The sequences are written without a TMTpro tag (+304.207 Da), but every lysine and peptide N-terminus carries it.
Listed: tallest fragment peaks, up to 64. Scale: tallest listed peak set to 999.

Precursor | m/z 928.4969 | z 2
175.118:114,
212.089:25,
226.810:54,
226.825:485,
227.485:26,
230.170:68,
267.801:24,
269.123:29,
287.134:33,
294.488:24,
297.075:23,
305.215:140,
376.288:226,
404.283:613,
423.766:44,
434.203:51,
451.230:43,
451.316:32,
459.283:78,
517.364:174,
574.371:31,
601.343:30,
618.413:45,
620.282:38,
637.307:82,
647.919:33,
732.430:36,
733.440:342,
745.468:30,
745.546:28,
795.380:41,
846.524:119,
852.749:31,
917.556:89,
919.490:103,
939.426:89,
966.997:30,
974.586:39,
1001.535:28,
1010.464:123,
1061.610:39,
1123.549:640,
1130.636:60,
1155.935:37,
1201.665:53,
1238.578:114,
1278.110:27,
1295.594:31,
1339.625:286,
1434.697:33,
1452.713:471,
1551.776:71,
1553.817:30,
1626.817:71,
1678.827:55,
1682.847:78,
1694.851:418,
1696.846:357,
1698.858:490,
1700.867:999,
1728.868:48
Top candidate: VITDIAGSSAWFER
How sure: near certain
Elemental formula: C78[13C]7H131N19[15N]2O25; Theoretical neutral mass: 1854.9801 Da; Mass error: -0.4 ppm; Matched intensity: 52%; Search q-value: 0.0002; Stretches of unproven order: S9-A10, F12-E13
Fragment annotation: {"y1": 175.118, "y3": 451.230, "y4": 637.307, "y6": 795.380, "y8": 939.426, "y9": 1010.464, "y10": 1123.549, "y11": 1238.578, "y12": 1339.625, "y13": 1452.713, "b1": 404.283, "b2": 517.364, "b3": 618.413, "b4": 733.440, "b5": 846.524, "b6": 917.556, "b7": 974.586, "b8": 1061.610, "y2-17": 287.134, "y3-17": 434.203, "y4-17": 620.282, "y13-18": 1434.697, "b9-18": 1130.636, "b10-18": 1201.665, "a1": 376.288, "p-18^2": 919.490, "cleaved tag": 305.215}

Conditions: Digestion: trypsin. Measurements were performed with Orbitrap Fusion Lumos as the instrument.